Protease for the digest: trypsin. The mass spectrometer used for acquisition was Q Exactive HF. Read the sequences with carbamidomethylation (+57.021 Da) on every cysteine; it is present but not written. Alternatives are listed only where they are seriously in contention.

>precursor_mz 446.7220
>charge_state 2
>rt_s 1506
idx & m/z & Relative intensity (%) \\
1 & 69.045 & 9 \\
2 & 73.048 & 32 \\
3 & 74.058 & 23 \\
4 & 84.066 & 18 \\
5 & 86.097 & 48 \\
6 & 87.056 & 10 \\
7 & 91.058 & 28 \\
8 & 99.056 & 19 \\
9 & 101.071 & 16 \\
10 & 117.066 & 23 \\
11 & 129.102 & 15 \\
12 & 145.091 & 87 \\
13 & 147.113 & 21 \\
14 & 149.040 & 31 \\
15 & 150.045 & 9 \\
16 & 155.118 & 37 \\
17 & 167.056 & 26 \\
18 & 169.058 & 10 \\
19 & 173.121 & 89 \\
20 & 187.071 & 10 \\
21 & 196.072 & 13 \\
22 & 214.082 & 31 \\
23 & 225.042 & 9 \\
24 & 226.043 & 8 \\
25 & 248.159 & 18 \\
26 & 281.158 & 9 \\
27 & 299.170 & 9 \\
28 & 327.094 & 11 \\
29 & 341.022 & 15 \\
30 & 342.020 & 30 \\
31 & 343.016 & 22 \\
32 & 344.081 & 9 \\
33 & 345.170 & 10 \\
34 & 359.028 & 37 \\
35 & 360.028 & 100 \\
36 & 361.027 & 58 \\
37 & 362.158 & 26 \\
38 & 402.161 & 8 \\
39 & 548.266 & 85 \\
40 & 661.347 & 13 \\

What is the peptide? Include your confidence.
  GSSIGENTK (99%)

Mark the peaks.
86.097 [imm L/I], 87.056 [imm N], 117.066 [a2], 129.102 [y1-H2O], 147.113 [y1], 214.082 [b3-H2O], 248.159 [y2], 402.161 [int GENT], 548.266 [y5], 661.347 [y6]

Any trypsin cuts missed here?
No site was missed.

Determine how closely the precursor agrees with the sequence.
Error -0.4 ppm vs. calculated m/z 446.7222.